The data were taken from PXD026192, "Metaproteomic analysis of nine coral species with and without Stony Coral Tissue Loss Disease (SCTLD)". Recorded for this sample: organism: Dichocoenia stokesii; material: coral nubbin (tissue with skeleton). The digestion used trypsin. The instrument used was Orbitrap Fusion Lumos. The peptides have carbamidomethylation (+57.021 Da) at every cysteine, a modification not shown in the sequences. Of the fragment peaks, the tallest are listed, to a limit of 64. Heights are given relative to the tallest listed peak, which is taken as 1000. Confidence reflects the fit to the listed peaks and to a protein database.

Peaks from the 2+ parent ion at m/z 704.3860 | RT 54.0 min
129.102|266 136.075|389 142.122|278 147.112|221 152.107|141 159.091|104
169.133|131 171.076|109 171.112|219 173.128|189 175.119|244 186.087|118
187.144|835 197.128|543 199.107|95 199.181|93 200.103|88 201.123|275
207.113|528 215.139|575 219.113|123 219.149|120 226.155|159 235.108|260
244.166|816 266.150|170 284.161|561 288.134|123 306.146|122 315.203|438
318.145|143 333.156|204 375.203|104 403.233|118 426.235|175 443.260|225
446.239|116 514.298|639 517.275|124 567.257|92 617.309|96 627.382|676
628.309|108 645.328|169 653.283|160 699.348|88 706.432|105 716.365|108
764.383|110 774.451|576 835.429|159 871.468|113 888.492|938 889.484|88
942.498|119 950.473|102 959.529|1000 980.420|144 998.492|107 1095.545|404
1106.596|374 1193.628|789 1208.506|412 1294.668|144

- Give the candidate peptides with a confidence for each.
  LTSFANFLAQAPK - very high

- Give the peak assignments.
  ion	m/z
y9	959.529
y8	888.492
a2	187.144
y2	244.166
y11	1193.628
y6	627.382
y5	514.298
y7	774.451
b2	215.139
b3-H2O	284.161
b2-H2O	197.128
internal SF-CO	207.113
y3	315.203
y10	1106.596
y1-H2O	129.102
internal SF	235.108
y4	443.260
y1	147.112
internal FAN	333.156
y4-NH3	426.235
y2-H2O	226.155
y12	1294.668
internal SFA-H2O	288.134
internal FA	219.113
internal SFA	306.146
y9-NH3	942.498
internal AN	186.087
internal ANFL	446.239
y8-NH3	871.468
internal NFL	375.203
internal AQ	200.103

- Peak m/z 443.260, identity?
  The identity of the m/z 443.260 peak is y4: the last 4 residues (QAPK), charge 1+.

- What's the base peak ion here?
  The peak at m/z 959.529 is assigned to y9, which represents the last 9 residues (ANFLAQAPK), charge 1+.

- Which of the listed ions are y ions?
  y1, y2, y3, y4, y5, y6, y7, y8, y9, y10, y11 and y12.